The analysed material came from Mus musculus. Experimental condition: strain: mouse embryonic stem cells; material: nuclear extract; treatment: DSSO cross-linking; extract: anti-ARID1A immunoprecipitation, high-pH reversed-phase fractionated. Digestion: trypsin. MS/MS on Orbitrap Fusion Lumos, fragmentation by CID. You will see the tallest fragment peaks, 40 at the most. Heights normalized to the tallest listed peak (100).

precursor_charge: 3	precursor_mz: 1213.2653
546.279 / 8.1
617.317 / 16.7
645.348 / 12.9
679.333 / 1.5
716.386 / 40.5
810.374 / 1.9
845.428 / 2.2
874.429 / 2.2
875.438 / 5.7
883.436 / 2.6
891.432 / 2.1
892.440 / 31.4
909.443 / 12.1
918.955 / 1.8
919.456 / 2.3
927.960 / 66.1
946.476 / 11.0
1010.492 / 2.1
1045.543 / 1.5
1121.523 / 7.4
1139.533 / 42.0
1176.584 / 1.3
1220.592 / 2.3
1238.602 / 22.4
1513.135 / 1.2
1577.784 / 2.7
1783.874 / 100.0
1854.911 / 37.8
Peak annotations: no ion series assigned
Proposed peptide: unassigned
Neutral mass: 3636.774 Da